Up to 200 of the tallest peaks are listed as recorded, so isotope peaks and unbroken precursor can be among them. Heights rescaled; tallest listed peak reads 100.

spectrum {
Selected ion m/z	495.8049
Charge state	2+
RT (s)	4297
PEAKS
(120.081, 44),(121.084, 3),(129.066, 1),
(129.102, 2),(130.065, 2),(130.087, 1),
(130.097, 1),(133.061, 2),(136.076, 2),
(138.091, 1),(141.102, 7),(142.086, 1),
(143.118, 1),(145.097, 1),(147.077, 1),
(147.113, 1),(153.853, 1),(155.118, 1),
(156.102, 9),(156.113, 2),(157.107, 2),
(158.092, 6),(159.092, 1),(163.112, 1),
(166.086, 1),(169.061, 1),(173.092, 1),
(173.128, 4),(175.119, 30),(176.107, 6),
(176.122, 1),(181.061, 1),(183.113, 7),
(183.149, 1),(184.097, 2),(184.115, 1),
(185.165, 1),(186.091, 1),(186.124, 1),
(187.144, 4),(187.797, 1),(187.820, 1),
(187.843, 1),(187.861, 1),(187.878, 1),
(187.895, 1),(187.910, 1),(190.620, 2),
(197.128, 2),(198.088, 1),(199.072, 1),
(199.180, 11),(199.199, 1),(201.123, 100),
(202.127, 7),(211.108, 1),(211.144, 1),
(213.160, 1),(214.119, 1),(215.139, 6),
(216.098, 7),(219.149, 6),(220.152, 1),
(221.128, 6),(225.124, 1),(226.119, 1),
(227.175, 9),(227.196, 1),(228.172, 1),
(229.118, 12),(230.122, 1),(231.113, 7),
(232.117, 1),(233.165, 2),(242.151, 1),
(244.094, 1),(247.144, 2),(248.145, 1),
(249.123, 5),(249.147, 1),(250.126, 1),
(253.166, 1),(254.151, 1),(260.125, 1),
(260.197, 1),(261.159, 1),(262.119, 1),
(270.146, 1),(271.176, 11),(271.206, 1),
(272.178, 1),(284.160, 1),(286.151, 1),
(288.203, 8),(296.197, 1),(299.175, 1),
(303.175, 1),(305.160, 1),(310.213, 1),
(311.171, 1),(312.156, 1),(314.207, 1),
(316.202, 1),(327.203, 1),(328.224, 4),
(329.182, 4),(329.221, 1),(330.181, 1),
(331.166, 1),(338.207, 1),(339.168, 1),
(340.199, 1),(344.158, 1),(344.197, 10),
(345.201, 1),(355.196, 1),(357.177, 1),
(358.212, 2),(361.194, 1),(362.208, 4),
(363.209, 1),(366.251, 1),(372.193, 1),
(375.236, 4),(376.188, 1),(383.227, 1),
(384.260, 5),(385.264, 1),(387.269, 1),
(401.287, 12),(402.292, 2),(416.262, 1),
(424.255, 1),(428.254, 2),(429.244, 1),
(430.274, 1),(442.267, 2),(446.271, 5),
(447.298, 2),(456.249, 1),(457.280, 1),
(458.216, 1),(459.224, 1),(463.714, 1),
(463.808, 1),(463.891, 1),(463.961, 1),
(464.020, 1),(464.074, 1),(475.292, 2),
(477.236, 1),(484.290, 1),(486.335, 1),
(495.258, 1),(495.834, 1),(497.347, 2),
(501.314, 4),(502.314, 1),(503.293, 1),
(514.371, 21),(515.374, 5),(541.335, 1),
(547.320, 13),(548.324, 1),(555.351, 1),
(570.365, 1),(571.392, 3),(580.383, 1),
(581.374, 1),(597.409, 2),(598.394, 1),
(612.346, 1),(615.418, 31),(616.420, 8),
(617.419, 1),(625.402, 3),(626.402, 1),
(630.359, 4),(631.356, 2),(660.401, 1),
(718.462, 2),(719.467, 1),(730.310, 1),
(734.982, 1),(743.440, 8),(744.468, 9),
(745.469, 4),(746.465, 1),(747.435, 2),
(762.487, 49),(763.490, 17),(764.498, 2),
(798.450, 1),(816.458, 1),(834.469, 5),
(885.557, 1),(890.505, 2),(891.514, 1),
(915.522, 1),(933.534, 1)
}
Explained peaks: 175.119 [y1], 288.203 [y2], 401.287 [y3], 514.371 [y4], 615.418 [y5], 762.487 [y6], 229.118 [b2], 376.188 [b3], 477.236 [b4], 157.107 [y1-H2O], 158.092 [y1-NH3], 271.176 [y2-NH3], 384.260 [y3-NH3], 597.409 [y5-H2O], 598.394 [y5-NH3], 211.108 [b2-H2O], 459.224 [b4-H2O], 201.123 [a2], 187.144 [TL-CO internal], 197.128 [TL-H2O internal], 215.139 [TL internal], 221.128 [FT-CO internal], 231.113 [FT-H2O internal], 233.165 [IF-CO internal], 249.123 [FT internal], 261.159 [IF internal], 310.213 [TLL-H2O internal], 328.224 [TLL internal], 344.197 [IFT-H2O internal], 362.208 [IFT internal], 475.292 [IFTL internal], 120.081 [F immonium], 121.084 [F immonium isotope], 176.122 [y1 isotope], 202.127 [a2 isotope], 230.122 [b2 isotope], 232.117 [FT-H2O internal isotope], 250.126 [FT internal isotope], 272.178 [y2-NH3 isotope], 345.201 [IFT-H2O internal isotope], 363.209 [IFT internal isotope], 385.264 [y3-NH3 isotope], 402.292 [y3 isotope], 515.374 [y4 isotope], 616.420 [y5 isotope], 617.419 [y5 2nd isotope], 763.490 [y6 isotope], 764.498 [y6 2nd isotope]
Top hit: DIFTLLLR
Estimated probability: 99%
Molecular formula: C47H79N11O12 | Mass error: +4.3 ppm | Matched intensity: 64% | Bond coverage: 6 of 7 | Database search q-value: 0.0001 | Observed mass: 989.595 Da
Probable second peptide in the scan: LISQIVSSITASLR, 3+, precursor 496.63. Ions: 227.175 [b2], 314.207 [b3], 375.236 [y3], 442.267 [b4], 446.271 [y4], 547.320 [y5], 555.351 [b5], 660.401 [y6], 747.435 [y7], 834.469 [y8], 933.534 [y9]

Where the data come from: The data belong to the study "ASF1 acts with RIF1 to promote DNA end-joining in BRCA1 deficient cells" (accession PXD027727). Sample origin: Homo sapiens. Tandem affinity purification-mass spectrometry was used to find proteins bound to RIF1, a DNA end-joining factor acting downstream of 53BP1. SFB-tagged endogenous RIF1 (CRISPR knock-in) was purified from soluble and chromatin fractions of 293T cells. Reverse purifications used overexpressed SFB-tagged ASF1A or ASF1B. Sample details: strain: HEK293T; material: cells; genotype: overexpression of SFB-tagged ASF1B; treatment: bait: SFB-ASF1B; extract: tandem affinity purification. Proteolysis: trypsin. The mass spectrometer used was Q Exactive HF, with HCD as the fragmentation method.